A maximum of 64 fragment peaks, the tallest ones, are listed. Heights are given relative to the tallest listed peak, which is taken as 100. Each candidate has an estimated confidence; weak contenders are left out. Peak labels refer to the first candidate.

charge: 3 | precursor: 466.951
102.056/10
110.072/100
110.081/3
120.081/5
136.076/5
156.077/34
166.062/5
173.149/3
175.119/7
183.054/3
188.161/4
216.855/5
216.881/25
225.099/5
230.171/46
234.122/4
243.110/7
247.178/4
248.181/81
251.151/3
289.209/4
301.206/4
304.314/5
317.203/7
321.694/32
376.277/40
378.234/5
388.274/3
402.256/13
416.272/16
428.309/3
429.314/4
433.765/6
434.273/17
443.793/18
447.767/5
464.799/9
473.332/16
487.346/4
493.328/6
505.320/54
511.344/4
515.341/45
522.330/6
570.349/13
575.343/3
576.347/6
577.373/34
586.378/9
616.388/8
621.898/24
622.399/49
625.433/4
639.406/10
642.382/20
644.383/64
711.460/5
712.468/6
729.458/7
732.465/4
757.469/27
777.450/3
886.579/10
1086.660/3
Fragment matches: 102.056 -> E immonium, 110.072 -> H immonium, 230.171 -> cleaved tag, 251.151 -> int. IH, 301.206 -> b_1, 321.694 -> y_3++, 376.277 -> y_1, 378.234 -> y_4++, 402.256 -> b_2, 447.767 -> b_6++, 487.346 -> a_3, 505.320 -> y_2, 515.341 -> b_3, 616.388 -> a_4, 642.382 -> y_3, 644.383 -> b_4, 757.469 -> b_5
Suggested sequence: [+229.1629]-ATIEIHEK[+229.1629]
Confidence in the match: very high
Alternative assignments: nothing close
Elemental formula: C57[13C]8H109N13[15N]2O18; Monoisotopic mass: 1397.8284 Da; Bond coverage: 7 of 7; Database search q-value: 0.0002; Precursor neutral mass: 1397.831 Da

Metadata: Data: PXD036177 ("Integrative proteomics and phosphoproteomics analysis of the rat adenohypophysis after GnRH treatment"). Derived from Rattus norvegicus. The proteins had been digested by trypsin. How were the spectra acquired? On Q Exactive HF, using HCD.